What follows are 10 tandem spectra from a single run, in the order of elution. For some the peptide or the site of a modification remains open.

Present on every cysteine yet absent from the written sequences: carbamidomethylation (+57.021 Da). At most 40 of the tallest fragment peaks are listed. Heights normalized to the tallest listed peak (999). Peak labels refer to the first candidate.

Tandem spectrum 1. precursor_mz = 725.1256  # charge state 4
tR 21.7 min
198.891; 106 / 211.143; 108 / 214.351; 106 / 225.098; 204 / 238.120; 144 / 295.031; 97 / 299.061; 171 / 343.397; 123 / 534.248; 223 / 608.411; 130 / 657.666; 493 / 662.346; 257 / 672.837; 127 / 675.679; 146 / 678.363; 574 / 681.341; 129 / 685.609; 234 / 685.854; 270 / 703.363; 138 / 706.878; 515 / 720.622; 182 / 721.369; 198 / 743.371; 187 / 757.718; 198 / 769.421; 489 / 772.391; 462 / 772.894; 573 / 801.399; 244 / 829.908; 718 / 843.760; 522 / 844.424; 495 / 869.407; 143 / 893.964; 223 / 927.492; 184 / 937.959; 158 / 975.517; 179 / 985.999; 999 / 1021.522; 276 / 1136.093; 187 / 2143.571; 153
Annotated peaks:
ion	m/z
y_4	534.248
y_5	662.346
y_11++	678.363
y_12++	706.878
y_13++	772.391
y_14++	829.908
y_15++	893.964
y_17++	985.999
y_17+++	657.666
y_18++	1021.522
y_18+++	681.341
y_22+++	843.760
y_24++++	685.609
b_7	743.371
b_9	927.492
b_3-H2O	238.120
precursor-H2O++++	720.622
internal-PI	211.143
y_24++++ isotope	685.854
y_13++ isotope	772.894
Putative peptide: ASPIKMDLAPSKDMGPPKENKKETER
How sure: probable
Alternatives: nothing close
Molecular formula: C123H209N35O41S2; Protein's organism: Homo sapiens; Neutral mass: 2896.473 Da

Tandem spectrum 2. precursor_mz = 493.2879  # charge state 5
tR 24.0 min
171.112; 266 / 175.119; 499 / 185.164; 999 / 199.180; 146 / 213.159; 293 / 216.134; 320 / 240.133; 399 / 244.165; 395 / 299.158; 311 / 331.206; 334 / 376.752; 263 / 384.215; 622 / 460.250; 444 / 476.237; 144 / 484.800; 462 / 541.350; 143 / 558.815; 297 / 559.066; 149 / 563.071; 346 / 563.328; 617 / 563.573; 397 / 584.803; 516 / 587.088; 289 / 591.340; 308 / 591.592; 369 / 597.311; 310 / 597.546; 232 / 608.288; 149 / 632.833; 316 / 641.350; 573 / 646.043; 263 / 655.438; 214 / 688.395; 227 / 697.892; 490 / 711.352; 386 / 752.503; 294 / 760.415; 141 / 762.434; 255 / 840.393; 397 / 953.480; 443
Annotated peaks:
ion	m/z
y_1	175.119
y_3	331.206
y_4	460.250
y_5	597.311
y_5++	299.158
y_6	711.352
y_7	840.393
y_8	953.480
y_10++	584.803
y_11++	641.350
y_12++	697.892
y_17+++	646.043
b_2	213.159
y_11-NH3++	632.833
a_2	185.164
internal-LG	171.112
internal-SK	216.134
Putative peptide: VLGEKGKN[+0.9840]IKIISKIENHEGVR
How sure: favoured
Alternatives: VLGEKGKNIKIISKIENHEGVR isolated at M+1 (outside chance)
Either deamidation, or the instrument picked a heavier isotope.
Protein's organism: Homo sapiens; Neutral mass: 2461.403 Da

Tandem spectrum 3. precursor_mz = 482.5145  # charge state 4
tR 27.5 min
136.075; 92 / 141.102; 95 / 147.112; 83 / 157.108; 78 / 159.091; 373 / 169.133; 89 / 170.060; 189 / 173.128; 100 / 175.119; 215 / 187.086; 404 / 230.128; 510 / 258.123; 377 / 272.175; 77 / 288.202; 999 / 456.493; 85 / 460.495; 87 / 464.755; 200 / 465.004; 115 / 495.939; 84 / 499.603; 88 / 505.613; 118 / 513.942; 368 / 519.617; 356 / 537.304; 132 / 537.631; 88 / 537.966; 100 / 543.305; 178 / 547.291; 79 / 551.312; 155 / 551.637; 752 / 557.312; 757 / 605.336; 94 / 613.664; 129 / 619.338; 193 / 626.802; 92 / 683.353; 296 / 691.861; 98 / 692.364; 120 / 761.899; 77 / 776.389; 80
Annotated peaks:
ion	m/z
y_1	175.119
y_2	288.202
y_12+++	495.939
y_13+++	519.617
y_14+++	557.312
y_15+++	619.338
y_15++++	464.755
b_2	258.123
b_14+++	547.291
y_1-H2O	157.108
a_2	230.128
imm. Y	136.075
imm. W	159.091
y_15++++ isotope	465.004
Putative peptide: AWLAGRPERAPYRDLR
How sure: probable
Alternatives: nothing close
Molecular formula: C86H135N29O22; Protein's organism: Homo sapiens; Neutral mass: 1926.029 Da

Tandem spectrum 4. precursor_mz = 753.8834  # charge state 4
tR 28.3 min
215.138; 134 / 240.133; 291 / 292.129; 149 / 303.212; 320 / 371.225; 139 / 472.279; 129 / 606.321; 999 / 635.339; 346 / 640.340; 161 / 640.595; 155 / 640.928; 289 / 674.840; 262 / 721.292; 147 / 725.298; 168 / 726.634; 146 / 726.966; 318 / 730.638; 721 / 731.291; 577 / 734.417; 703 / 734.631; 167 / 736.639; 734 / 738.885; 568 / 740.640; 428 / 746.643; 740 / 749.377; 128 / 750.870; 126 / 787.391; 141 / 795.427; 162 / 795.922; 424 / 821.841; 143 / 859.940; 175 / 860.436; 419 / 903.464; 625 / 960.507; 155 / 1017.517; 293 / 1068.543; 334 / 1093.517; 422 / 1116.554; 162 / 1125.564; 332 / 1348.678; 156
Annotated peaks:
ion	m/z
y_2	303.212
y_5	606.321
y_6	734.417
y_11	1348.678
y_11++	674.840
y_12++	738.885
y_13++	795.427
y_14++	859.940
y_15++	903.464
y_16+++	640.340
y_17++	1017.517
b_3	371.225
b_4	472.279
b_5	635.339
b_9	1093.517
y_19-NH3++	1116.554
b_2-H2O	240.133
precursor-NH3++++	749.377
internal-LT	215.138
internal-YQ	292.129
y_13++ isotope	795.922
y_14++ isotope	860.436
Putative peptide: KELTYQNTDLSEIKEEEQVKSTDRK isolated at M+1
How sure: probable
Alternatives: nothing close
Molecular formula: C127H211N35O49; Protein's organism: Homo sapiens; Neutral mass: 3011.504 Da (M+1 peak)

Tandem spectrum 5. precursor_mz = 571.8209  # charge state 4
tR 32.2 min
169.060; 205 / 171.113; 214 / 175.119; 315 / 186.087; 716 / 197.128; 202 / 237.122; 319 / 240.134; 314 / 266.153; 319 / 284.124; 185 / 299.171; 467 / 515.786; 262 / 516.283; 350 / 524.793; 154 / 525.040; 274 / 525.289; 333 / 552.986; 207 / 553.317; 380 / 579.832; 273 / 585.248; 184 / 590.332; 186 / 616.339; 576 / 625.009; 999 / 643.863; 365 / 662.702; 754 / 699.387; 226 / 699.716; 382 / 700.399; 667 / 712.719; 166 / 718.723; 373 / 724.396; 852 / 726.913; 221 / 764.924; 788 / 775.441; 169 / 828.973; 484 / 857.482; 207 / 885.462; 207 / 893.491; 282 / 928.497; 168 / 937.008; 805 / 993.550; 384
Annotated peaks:
ion	m/z
y_1	175.119
y_4++	266.153
y_8++	515.786
y_9++	579.832
y_10++	643.863
y_11++	700.399
y_12++	764.924
y_13++	828.973
y_13+++	552.986
y_14++	893.491
y_15++	937.008
y_15+++	625.009
y_16++	993.550
y_16+++	662.702
y_18+++	724.396
b_2	171.113
b_3	299.171
b_8	885.462
y_15-NH3++	928.497
internal-GQ	186.087
y_13+++ isotope	553.317
Putative peptide: IGQLSEKEIQKKIEEERAR
How sure: secure
Alternatives: nothing close
Molecular formula: C97H170N30O33; Protein's organism: Homo sapiens; Neutral mass: 2283.254 Da

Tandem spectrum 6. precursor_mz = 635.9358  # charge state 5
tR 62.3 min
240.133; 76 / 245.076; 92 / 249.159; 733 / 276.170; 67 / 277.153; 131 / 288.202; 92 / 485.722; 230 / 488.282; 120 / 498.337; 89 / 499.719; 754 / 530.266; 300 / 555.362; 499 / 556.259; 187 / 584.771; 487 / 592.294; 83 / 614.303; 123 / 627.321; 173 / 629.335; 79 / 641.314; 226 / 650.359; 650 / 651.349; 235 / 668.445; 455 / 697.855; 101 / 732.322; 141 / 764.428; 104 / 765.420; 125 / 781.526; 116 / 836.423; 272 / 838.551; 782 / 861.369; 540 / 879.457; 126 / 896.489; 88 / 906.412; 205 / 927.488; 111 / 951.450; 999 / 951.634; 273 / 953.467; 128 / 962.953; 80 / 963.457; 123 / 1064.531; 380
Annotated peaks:
ion	m/z
y_2	288.202
y_4	498.337
y_5	555.362
y_6	668.445
y_7	781.526
y_8	838.551
y_9	951.634
y_17+++	650.359
b_2	277.153
b_10++	614.303
a_2	249.159
Putative peptide: YLDSTFTKRDPRGEYEEHLGILGPIIR
How sure: probable
Alternatives: nothing close
Molecular formula: C143H223N39O43; Protein's organism: Homo sapiens; Neutral mass: 3174.643 Da

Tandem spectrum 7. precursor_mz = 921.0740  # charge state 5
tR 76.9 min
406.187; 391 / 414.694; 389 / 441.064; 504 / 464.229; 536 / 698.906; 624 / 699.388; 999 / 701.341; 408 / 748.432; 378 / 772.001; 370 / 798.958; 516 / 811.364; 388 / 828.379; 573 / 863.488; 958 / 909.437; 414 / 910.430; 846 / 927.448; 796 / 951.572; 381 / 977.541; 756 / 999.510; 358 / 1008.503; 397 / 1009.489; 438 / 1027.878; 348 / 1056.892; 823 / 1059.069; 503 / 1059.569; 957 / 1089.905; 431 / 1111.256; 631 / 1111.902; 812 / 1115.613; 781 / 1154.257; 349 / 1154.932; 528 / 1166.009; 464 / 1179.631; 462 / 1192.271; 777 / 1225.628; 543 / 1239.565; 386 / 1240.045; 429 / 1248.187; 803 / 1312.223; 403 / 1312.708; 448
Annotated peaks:
ion	m/z
y_12++	698.906
y_13++	748.432
y_14++	798.958
y_15++	863.488
y_17++	977.541
y_18++	1059.069
y_19++	1115.613
y_20++	1179.631
y_21++	1248.187
y_22++	1312.223
y_26+++	1027.878
y_27+++	1056.892
y_28+++	1111.256
y_29+++	1154.257
y_30+++	1192.271
b_7	828.379
b_7++	414.694
b_8	927.448
b_8++	464.229
y_8-NH3	951.572
b_7-NH3	811.364
b_7-NH3++	406.187
b_8-H2O	909.437
b_8-NH3	910.430
b_9-H2O	1008.503
b_9-NH3	1009.489
y_18++ isotope	1059.569
Putative peptide: QVKDNENVVNEYSSELEKHQLYIDETVNSNIPTNLRVLR isolated at M+1
How sure: probable
Alternatives: nothing close
Molecular formula: C198H319N57O69; Protein's organism: Homo sapiens; Neutral mass: 4600.334 Da (M+1 peak)

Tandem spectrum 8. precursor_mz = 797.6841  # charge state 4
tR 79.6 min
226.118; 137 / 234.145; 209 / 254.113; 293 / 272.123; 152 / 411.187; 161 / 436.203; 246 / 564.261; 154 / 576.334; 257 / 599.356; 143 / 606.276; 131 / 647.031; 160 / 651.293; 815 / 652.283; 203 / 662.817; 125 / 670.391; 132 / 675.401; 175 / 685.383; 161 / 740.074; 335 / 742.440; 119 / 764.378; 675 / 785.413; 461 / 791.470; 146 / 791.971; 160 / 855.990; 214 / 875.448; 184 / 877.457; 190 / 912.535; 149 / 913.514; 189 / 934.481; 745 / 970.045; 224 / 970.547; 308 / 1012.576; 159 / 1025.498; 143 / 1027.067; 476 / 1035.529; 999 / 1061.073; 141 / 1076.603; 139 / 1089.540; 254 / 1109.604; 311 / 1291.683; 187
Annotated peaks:
ion	m/z
y_2	234.145
y_4	436.203
y_5	564.261
y_6	651.293
y_7	764.378
y_8	877.457
y_9	934.481
y_10	1035.529
b_5	599.356
b_6	670.391
b_7	785.413
b_8	913.514
b_9	1012.576
b_14++	791.470
b_15++	855.990
b_16++	912.535
b_17++	970.045
b_17+++	647.031
b_18++	1027.067
b_19++	1076.603
b_14++ isotope	791.971
b_17++ isotope	970.547
Putative peptide: VRTELADKVTKLQVELDNVTGLLSQSDSK isolated at M+1
How sure: probable
Alternatives: nothing close
Molecular formula: C136H236N38O49; Protein's organism: Homo sapiens; Neutral mass: 3186.707 Da (M+1 peak)

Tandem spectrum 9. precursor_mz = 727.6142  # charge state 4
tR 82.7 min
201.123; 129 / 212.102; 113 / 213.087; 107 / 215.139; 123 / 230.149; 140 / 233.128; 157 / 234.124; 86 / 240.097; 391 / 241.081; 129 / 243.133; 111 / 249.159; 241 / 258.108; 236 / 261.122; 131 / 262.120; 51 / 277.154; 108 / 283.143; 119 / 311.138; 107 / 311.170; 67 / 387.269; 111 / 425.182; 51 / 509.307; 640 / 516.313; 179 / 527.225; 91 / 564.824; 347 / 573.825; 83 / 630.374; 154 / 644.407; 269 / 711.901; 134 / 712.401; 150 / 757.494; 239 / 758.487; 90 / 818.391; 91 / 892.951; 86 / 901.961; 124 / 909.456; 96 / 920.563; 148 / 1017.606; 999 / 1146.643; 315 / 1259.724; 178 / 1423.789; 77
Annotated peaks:
ion	m/z
y_3	387.269
y_4	516.313
y_5	644.407
y_6	757.494
y_7	920.563
y_8	1017.606
y_8++	509.307
y_9	1146.643
y_9++	573.825
y_10	1259.724
y_10++	630.374
y_11++	711.901
b_2	258.108
y_9-H2O++	564.824
b_2-H2O	240.097
b_2-NH3	241.081
b_4-H2O	527.225
b_6-H2O	818.391
internal-LE-CO	215.139
internal-TK	230.149
internal-PY-CO	233.128
internal-NF-CO	234.124
internal-LE	243.133
internal-YL-CO	249.159
internal-PY	261.122
internal-NF	262.120
internal-YL	277.154
internal-FY-CO	283.143
internal-FY	311.138
internal-NFY	425.182
y_11++ isotope	712.401
Putative peptide: EQWTKYEEENFYLEPYLKEVIR isolated at M+1
How sure: probable
Alternatives: nothing close
Molecular formula: C136H196N30O41; Protein's organism: Homo sapiens; Neutral mass: 2906.428 Da (M+1 peak)

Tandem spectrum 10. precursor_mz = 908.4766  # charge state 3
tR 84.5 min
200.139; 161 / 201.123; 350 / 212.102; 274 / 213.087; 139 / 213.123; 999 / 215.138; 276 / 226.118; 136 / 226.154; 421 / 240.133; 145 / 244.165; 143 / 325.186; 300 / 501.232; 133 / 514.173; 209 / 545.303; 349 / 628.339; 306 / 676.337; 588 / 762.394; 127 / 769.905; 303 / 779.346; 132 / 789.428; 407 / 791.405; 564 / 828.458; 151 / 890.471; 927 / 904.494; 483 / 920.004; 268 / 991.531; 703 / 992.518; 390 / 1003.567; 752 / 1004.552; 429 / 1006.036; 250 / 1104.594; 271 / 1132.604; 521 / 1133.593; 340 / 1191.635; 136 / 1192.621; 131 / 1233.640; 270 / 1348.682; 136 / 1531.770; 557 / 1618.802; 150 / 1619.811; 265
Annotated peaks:
ion	m/z
y_4	545.303
y_5	676.337
y_6	789.428
y_7	890.471
y_8	1003.567
y_9	1132.604
y_10	1233.640
y_13	1531.770
y_14	1618.802
b_2	201.123
b_8	828.458
b_9	991.531
b_10	1104.594
b_11	1191.635
internal-LT	215.138
internal-PK	226.154
internal-PKGPFT	628.339
y_14 isotope	1619.811
Putative peptide: SLPKGPFTYISPSNTELTLMIQER isolated at M+1
How sure: probable
Alternatives: nothing close
Molecular formula: C122H196N30O38S; Protein's organism: Homo sapiens; Neutral mass: 2722.408 Da (M+1 peak)

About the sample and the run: organism=Homo sapiens. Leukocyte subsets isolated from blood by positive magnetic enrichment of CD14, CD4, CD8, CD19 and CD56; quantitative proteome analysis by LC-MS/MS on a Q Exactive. Conditions of this sample: clinical group: rheumatoid arthritis; material: CD14+ monocytes; method: LC-MS/MS Q Exactive. Cleavage enzyme: trypsin. Fragmented using HCD.